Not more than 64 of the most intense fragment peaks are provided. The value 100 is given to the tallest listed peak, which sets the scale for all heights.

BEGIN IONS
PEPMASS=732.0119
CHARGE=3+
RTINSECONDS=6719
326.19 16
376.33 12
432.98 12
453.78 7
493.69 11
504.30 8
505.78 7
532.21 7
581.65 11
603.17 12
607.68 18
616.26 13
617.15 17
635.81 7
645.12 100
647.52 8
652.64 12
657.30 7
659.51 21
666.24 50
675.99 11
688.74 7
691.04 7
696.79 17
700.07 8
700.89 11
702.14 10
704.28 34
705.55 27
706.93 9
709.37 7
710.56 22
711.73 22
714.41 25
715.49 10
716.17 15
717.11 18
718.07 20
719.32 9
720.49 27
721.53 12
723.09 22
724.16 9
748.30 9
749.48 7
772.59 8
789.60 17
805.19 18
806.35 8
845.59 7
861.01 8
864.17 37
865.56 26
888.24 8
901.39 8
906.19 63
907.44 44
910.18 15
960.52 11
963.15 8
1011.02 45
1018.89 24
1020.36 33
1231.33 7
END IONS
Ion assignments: y4 = 532.21; y6 = 704.28; y7 = 864.17; y8 = 963.15; y11 2+ = 645.12; b5 = 805.19; b6 = 906.19; b6 2+ = 453.78; b9 = 1231.33; b9 2+ = 616.26; b10 2+ = 666.24; y11-H2O 2+ = 635.81; b6-H2O = 888.24; b5 13C = 806.35
Interpretation: (tmt)-SLMDETPLDVC(cam)GDEEVR - firm, 99%
PTMs: a TMT 6/10/11-plex tag on the N-terminus and carbamidomethylation on C11 | Formula: C87[13C]4H149N22[15N]O35S2 | Calculated monoisotopic mass: 2193.0132 Da | Error: +0.3 ppm | Cleavages seen: 6 of 16 | Source protein: Protein phosphatase 1 regulatory subunit 16A (PPP1R16A, Q96I34) | Location: 295-311 | Protein's organism: Homo sapiens

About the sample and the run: Species of origin: Homo sapiens. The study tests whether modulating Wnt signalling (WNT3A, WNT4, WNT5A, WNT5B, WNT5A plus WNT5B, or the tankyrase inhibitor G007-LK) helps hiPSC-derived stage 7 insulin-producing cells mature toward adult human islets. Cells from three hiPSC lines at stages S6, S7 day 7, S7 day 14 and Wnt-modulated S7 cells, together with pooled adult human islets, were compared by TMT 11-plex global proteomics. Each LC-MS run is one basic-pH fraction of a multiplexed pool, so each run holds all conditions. Conditions of this sample: run type: fraction series; material: hiPSC-derived pancreatic endocrine cells and adult pancreatic islets (mixed in TMT pool); extract: basic pH reversed-phase peptide fraction. Proteins were proteolysed with trypsin. These are CID spectra acquired on Orbitrap Fusion. Fragments were measured at unit resolution, so match them within 0.5 m/z.